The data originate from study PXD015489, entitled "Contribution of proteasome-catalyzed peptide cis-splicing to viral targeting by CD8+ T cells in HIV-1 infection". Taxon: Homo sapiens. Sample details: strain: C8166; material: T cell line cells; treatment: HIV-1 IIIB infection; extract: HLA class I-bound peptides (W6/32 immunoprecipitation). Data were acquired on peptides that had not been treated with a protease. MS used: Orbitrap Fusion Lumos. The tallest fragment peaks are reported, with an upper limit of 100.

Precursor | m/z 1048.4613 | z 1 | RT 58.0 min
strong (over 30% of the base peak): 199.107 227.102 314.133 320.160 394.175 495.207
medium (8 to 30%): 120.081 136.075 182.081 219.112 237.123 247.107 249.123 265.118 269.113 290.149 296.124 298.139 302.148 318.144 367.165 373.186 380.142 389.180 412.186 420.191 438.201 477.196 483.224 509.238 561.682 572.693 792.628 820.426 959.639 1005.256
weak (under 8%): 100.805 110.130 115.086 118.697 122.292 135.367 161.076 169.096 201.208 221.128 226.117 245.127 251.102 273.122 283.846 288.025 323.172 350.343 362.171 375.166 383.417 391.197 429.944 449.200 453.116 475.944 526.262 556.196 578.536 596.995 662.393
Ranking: {"YTFAAPESY": 0.99}
Modifications: none
Monoisotopic mass: 1047.4549 Da
Error: -0.9 ppm
Explained intensity: 41%
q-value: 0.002
Taxon: Homo sapiens
Matched peaks:
182.081  y1 +Y
269.113  y2 +S
495.207  y4 +PE
265.118  b2 +YT
412.186  b3 +F
483.224  b4 +A
251.102  y2-H2O
380.142  y3-H2O
477.196  y4-H2O
237.123  a2
290.149  FAA internal
296.124  PES-H2O internal
298.139  APE internal
302.148  TFA-H2O internal
314.133  PES internal
320.160  TFA internal
391.197  TFAA internal
120.081  imm(F)
136.075  imm(Y)